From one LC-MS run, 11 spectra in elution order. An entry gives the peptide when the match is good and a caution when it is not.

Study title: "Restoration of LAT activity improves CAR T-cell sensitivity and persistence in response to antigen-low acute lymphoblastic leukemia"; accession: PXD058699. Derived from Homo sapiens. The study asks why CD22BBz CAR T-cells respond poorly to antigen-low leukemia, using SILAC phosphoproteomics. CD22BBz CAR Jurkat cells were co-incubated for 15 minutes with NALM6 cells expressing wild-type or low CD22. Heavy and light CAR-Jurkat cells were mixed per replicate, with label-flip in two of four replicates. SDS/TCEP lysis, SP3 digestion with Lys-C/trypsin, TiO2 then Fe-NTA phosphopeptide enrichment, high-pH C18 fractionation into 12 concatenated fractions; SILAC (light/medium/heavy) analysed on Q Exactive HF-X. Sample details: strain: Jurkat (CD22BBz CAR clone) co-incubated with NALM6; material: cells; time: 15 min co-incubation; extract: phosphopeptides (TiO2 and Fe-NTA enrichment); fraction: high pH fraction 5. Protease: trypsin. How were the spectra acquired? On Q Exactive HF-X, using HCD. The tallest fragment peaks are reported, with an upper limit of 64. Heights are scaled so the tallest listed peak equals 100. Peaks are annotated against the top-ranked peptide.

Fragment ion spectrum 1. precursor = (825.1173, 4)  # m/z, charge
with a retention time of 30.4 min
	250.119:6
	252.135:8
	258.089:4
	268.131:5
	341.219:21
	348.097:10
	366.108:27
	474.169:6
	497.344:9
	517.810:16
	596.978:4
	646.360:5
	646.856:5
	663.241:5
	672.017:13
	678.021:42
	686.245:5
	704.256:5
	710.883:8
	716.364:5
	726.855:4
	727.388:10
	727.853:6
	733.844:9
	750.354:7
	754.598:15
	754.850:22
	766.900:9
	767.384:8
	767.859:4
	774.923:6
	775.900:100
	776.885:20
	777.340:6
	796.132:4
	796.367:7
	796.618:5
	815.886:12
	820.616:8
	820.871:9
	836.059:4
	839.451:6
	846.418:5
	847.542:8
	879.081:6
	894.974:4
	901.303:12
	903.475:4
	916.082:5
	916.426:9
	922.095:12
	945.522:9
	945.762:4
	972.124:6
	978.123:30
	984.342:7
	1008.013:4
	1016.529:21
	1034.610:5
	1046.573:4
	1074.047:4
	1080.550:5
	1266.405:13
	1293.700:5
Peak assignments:
268.131  b3-H3PO4
341.219  y3
348.097  b3-H2O
366.108  b3
517.810  y10 2+
646.360  y13 2+
646.856  y13 2+ M+1
663.241  b6
678.021  y19 3+
710.883  y14 2+
716.364  y20 3+
733.844  y27 4+
774.923  y15 2+
820.616  parent-H2O 4+
820.871  parent-H2O 4+ M+1
836.059  y23 3+
839.451  y16 2+
879.081  y24 3+
894.974  y17-NH3 2+
903.475  y17 2+
922.095  y25 3+
945.762  y26 3+
978.123  y27 3+
1008.013  y19-NH3 2+
1016.529  y19 2+
1034.610  y10
1074.047  y20 2+
1266.405  b11
Best hit: PST(+79.97)PAEEDEDDPEQEKEAGEPGRPGTKPPK
Chance of being right: 55%
Alternatives: PS(+79.97)TPAEEDEDDPEQEKEAGEPGRPGTKPPK (30%)
These differ only in where the modification sits.
Protein match: Histone-lysine N-methyltransferase SETD1A (SETD1A, O15047)
Neutral mass: 3296.440 Da

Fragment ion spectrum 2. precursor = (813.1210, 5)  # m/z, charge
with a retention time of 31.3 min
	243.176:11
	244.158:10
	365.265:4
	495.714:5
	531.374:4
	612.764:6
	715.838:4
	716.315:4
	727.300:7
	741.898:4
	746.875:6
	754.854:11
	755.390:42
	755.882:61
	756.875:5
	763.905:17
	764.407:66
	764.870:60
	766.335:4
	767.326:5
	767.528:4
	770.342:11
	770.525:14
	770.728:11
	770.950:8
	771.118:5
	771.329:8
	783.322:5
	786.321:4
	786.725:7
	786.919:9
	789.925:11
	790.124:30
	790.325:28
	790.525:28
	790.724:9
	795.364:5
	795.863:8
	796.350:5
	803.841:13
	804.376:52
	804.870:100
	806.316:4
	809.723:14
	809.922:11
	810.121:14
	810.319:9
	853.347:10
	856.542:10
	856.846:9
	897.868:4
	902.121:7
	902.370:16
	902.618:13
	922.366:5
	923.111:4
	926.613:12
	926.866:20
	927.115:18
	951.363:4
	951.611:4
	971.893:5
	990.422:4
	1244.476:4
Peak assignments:
243.176  b2-H2O
244.158  b2-NH3
495.714  y8 2+
612.764  y10 2+
727.300  y12 2+
766.335  y6
804.376  b7
809.723  parent-NH3 5+
809.922  parent-NH3 5+ M+1
810.121  parent-NH3 5+ M+2
810.319  parent-NH3 5+ M+3
853.347  y7
856.846  y14 2+
902.370  b8-NH3
990.422  y8
Best hit: QK(+4.03)PESDDDS(+79.97)DR(+6.02)ENK(+4.03)GEDT(+79.97)EMQNDSFHSDSHMDR(+6.02)
Chance of being right: 30%
Alternatives: QK(+4.03)PES(+79.97)DDDS(+79.97)DR(+6.02)ENK(+4.03)GEDTEMQNDSFHSDSHMDR(+6.02) (25%)
These differ only in where the modification sits.
Neutral mass: 4060.569 Da

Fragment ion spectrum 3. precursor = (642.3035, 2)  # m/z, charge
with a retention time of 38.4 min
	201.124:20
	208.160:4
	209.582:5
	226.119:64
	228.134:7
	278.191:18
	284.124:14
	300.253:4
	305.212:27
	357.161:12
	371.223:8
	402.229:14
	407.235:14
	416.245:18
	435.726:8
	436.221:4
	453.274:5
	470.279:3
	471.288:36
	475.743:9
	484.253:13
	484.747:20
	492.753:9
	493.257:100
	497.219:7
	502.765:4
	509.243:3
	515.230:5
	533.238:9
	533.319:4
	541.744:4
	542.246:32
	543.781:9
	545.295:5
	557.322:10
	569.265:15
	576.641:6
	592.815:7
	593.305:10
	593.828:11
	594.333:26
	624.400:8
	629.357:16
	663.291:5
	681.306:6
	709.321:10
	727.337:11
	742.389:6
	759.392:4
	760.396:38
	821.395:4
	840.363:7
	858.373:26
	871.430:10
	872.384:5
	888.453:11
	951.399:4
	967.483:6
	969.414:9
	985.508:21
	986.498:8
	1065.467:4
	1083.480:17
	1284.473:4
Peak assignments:
201.124  b2
208.160  y2
226.119  PQ internal
305.212  y3
357.161  PQM internal
471.288  y5-H3PO4
493.257  y10-H3PO4 2+
515.230  PQMGT internal
533.238  y10-H2O 2+
542.246  y10 2+
543.781  y11-H3PO4 2+
569.265  y5
629.357  y7-H3PO4
709.321  y7-H2O
727.337  y7
760.396  y8-H3PO4
840.363  y8-H2O
858.373  y8
888.453  y9-H3PO4
969.414  y9-NH3
985.508  y10-H3PO4
1065.467  y10-H2O
1083.480  y10
Best hit: VTPQMGTPS(+79.97)PGK(+4.03)
Chance of being right: 99%
Alternatives: n/a
Formula: C51H83[2H]4N14O20PS
Calculated monoisotopic mass: 1282.5930 Da
Protein match: Histone acetyltransferase KAT6B (KAT6B, Q8WYB5)
Neutral mass: 1282.592 Da

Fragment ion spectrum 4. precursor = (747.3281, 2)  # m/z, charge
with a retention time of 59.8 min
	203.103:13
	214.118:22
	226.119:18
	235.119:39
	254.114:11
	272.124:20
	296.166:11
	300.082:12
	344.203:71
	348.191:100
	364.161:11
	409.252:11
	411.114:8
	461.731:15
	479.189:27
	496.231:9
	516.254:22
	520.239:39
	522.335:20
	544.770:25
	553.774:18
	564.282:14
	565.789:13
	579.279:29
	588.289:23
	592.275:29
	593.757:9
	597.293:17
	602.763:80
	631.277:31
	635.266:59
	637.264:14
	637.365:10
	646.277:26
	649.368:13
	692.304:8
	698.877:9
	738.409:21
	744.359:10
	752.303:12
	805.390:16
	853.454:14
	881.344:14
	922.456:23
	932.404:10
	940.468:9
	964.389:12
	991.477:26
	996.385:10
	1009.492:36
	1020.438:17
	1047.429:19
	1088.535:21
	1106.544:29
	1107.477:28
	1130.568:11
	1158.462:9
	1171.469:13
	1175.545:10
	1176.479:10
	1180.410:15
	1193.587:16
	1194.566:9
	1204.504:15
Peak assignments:
203.103  b2
272.124  b3-H2O
296.166  y2
409.252  y3
461.731  y8-H3PO4 2+
522.335  y4
553.774  y10-H3PO4 2+
593.757  y10-H2O 2+
597.293  y11-H3PO4 2+
602.763  y10 2+
637.264  y11-H2O 2+
637.365  y5
646.277  y11 2+
738.409  y6
922.456  y8-H3PO4
1009.492  y9-H3PO4
1020.438  y8
1106.544  y10-H3PO4
1107.477  y9
1193.587  y11-H3PO4
1204.504  y10
Best hit: TTSPSS(+79.97)DTDLLDR(+6.02)
Chance of being right: 75%
Alternatives: TTSPSSDT(+79.97)DLLDR(+6.02) (15%); TTSPS(+79.97)SDTDLLDR(+6.02) (10%)
These differ only in where the modification sits.
Protein match: PHD finger protein 12 (PHF12, Q96QT6)
Neutral mass: 1492.642 Da

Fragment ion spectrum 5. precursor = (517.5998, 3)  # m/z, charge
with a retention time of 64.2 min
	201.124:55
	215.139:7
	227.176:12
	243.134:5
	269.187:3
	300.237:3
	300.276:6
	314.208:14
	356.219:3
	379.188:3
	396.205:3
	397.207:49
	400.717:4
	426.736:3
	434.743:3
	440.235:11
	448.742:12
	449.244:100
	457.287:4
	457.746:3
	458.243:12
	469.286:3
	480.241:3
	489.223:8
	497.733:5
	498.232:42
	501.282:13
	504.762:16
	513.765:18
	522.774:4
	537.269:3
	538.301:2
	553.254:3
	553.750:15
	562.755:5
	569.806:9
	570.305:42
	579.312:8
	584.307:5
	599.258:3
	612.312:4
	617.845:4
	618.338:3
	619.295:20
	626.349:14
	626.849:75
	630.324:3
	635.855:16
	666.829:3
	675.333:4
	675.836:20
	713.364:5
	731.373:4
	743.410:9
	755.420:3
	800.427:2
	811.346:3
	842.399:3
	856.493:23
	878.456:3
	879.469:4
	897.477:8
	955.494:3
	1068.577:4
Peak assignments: no ion series assigned
Best hit: none found
Neutral mass: 1549.778 Da

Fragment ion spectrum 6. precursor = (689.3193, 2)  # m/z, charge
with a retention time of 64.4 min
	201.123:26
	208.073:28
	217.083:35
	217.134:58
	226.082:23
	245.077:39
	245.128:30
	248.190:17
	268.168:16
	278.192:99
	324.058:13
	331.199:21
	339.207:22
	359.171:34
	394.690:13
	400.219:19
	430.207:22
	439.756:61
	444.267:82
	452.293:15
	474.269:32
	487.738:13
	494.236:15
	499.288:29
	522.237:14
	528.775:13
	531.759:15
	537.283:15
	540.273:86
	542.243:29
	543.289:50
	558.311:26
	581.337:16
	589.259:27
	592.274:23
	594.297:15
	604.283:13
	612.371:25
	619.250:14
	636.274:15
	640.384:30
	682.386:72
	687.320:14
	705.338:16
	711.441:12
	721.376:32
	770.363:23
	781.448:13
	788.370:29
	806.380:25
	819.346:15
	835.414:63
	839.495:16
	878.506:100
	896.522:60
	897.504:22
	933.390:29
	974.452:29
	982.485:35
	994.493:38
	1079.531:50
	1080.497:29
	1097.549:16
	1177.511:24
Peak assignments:
201.123  b2
278.192  y2
359.171  PFN internal
444.267  y4-H3PO4
522.237  PFNY internal
540.273  y9-H3PO4 2+
542.243  y4
558.311  y5-H3PO4
589.259  y9 2+
636.274  PFNYN internal
721.376  y6-H3PO4
819.346  y6
835.414  y7-H3PO4
933.390  y7
982.485  y8-H3PO4
1079.531  y9-H3PO4
1177.511  y9
Best hit: VTPFNYNPS(+79.97)PR(+6.02)
Chance of being right: 99%
Alternatives: n/a
Formula: C53[13C]6H87N16O20P
Calculated monoisotopic mass: 1376.6221 Da
Protein match: Adenomatous polyposis coli protein (APC, P25054)
Neutral mass: 1376.624 Da

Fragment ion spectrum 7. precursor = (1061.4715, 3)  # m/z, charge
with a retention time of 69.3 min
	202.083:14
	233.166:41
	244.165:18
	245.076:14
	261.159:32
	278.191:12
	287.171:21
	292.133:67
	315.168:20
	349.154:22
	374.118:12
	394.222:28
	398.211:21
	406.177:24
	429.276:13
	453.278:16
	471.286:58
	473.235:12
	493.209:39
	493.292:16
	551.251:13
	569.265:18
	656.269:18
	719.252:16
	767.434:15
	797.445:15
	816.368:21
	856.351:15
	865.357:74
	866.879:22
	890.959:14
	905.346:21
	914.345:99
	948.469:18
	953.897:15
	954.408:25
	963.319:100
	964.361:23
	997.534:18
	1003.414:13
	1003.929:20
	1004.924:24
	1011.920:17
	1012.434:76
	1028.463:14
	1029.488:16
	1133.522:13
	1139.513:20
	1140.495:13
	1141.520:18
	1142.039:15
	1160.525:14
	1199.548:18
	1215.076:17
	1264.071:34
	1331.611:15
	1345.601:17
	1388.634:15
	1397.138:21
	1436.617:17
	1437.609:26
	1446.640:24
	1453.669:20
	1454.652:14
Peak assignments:
202.083  SGG internal
292.133  y2
315.168  ATAA internal
349.154  y3
374.118  DEE internal
406.177  y4
429.276  PQAK(+4.03) internal
471.286  b5-H3PO4
493.209  y5
551.251  b5-H2O
569.265  b5
656.269  y6
767.434  b8-H3PO4
890.959  b18 2+
948.469  b19 2+
997.534  b9
1133.522  b22-NH3 2+
1142.039  b22 2+
1199.548  b23 2+
1215.076  b24-H3PO4 2+
1264.071  b24 2+
1345.601  b25 2+
Best hit: K(+4.03)S(+79.97)PATPQAK(+4.03)PDGVTATAADEEEDEYSGGLC(+57.02)
Chance of being right: 80%
Alternatives: K(+4.03)SPAT(+79.97)PQAK(+4.03)PDGVTATAADEEEDEYSGGLC(+57.02) (5%)
These differ only in where the modification sits.
Protein match: Gamma-soluble NSF attachment protein (NAPG, Q99747)
Neutral mass: 3181.393 Da

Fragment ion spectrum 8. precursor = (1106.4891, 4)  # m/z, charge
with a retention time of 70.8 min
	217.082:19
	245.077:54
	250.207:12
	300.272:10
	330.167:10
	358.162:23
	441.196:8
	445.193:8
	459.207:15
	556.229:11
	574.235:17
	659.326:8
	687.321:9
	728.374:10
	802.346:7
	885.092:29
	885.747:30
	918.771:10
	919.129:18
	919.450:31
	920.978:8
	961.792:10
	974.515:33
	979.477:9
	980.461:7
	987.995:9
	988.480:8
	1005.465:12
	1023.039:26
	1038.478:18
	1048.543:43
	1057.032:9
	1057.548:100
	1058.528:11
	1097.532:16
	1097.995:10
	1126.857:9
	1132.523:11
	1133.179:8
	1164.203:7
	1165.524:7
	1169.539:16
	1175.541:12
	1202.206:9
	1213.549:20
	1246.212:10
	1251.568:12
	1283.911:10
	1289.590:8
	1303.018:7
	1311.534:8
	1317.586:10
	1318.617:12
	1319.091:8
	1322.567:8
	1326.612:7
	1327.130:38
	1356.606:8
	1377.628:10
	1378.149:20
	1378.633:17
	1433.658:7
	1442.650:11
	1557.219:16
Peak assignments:
217.082  a2
245.077  b2
250.207  y2
330.167  a3
358.162  b3
441.196  b4-H2O
445.193  TDLD internal
459.207  b4
556.229  b5-H2O
574.235  b5
659.326  a6
687.321  b6
728.374  y12 2+
802.346  b7
885.092  y23 3+
918.771  y24 3+
961.792  y25 3+
979.477  y8
987.995  y17 2+
1038.478  y27 3+
1246.212  y32 3+
1283.911  y33 3+
1318.617  y23-NH3 2+
1327.130  y23 2+
1433.658  y25-NH3 2+
1557.219  y27 2+
Best hit: DELTDLDQS(+79.97)NVTEETPEGEEHHPVADTENK(+4.03)ENEVEEVK(+4.03)
Chance of being right: 80%
Alternatives: n/a
Neutral mass: 4421.927 Da

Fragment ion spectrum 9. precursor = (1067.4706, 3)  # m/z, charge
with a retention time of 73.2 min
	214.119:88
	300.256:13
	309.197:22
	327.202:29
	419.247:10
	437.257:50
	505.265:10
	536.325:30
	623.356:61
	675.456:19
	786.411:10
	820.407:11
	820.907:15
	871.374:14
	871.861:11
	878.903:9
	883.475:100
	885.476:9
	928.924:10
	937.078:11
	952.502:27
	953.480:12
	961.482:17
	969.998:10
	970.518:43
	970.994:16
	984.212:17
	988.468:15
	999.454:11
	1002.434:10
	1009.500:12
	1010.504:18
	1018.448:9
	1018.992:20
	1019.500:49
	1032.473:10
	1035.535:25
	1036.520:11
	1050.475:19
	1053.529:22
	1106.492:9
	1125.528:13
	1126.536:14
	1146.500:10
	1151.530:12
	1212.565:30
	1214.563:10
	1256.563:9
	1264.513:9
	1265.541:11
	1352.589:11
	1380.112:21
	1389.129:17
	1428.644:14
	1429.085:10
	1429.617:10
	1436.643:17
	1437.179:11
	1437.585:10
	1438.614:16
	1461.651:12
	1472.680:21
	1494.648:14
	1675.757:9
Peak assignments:
214.119  b2
309.197  y2
327.202  b3
419.247  y3-H2O
437.257  y3
536.325  y4
623.356  y5
786.411  y6
883.475  y7
952.502  y8-H3PO4
1010.504  b9
1032.473  y8-H2O
1050.475  y8
1053.529  y9-H3PO4
1125.528  b10
1126.536  b10 M+1
1151.530  y9
1212.565  b11
1264.513  y22 2+
1265.541  y10
1352.589  y11
1429.085  y25-NH3 2+
1437.585  y25 2+
1461.651  b27-H3PO4 2+
1472.680  b13
Best hit: NVISC(+57.02)VTVHDSPYSDSSSNTS(+79.97)PYSVQQR(+6.02)
Chance of being right: 95%
Alternatives: n/a
Formula: C123[13C]6H201N38O53PS
Calculated monoisotopic mass: 3199.3861 Da
Protein match: Homeodomain-interacting protein kinase 2 (HIPK2, Q9H2X6)
Neutral mass: 3199.390 Da

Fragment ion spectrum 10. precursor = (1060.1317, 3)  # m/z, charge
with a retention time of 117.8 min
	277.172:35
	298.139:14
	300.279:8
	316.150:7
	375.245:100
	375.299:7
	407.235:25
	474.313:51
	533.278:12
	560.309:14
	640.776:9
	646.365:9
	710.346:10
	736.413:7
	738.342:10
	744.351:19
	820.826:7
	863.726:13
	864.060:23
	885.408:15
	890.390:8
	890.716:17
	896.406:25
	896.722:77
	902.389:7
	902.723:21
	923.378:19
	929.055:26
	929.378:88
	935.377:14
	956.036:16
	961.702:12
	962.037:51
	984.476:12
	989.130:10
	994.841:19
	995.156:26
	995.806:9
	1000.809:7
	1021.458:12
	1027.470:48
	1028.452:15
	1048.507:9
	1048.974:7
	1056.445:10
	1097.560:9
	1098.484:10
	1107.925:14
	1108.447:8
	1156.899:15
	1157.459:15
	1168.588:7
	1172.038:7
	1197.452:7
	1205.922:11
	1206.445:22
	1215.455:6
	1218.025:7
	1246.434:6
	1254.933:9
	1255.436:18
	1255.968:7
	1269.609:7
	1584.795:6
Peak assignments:
298.139  b3-H2O
316.150  b3
407.235  y3
533.278  y5-H3PO4
640.776  y11-H3PO4 2+
646.365  y6-H3PO4
710.346  a7
738.342  b7
885.408  b8
984.476  b9
1027.470  parent-H3PO4 3+
1048.974  y19-H3PO4 2+
1056.445  y9-H3PO4
1097.560  b10
1098.484  y20-H3PO4 2+
1168.588  b11
1172.038  y21-H3PO4 2+
1218.025  b22 2+
1584.795  b15
Best hit: DSLLDGHFVLATLSDTDSHS(+79.97)QDLGS(+79.97)PER(+6.02)
Chance of being right: 80%
Alternatives: DSLLDGHFVLATLSDTDS(+79.97)HSQDLGS(+79.97)PER(+6.02) (10%)
These differ only in where the modification sits.
Protein match: Cell cycle checkpoint control protein RAD9A (RAD9A, Q99638)
Neutral mass: 3177.373 Da

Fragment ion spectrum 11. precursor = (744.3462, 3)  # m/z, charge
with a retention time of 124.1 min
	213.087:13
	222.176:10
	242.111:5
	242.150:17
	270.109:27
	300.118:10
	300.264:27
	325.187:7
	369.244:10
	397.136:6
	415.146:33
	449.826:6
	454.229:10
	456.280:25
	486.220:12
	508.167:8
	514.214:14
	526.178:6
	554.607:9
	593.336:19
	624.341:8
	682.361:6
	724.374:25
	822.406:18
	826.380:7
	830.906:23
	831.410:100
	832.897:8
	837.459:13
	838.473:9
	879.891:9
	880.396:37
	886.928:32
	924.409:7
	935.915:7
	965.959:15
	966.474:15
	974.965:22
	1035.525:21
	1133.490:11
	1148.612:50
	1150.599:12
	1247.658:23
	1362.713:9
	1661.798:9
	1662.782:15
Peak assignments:
213.087  PD internal
222.176  y2
242.150  b3
300.118  PDS internal
325.187  b4-H2O
369.244  y3
415.146  PDSD internal
454.229  b5-H2O
456.280  y4
514.214  PDSDV internal
593.336  y5
624.341  y11-H3PO4 2+
724.374  y6
831.410  y15-H3PO4 2+
837.459  y7
880.396  y15 2+
935.915  y16-H2O 2+
974.965  y18-H3PO4 2+
1035.525  y9-H3PO4
1133.490  y9
1148.612  y10-H3PO4
1362.713  y12-H3PO4
1661.798  y15-H3PO4
Best hit: AIGTEPDSDVLS(+79.97)EIMHSFAK(+4.03)
Chance of being right: 99%
Alternatives: n/a
Formula: C93H144[2H]4N23O36PS
Calculated monoisotopic mass: 2230.0167 Da
Protein match: Importin-5 (IPO5, O00410)
Neutral mass: 2230.017 Da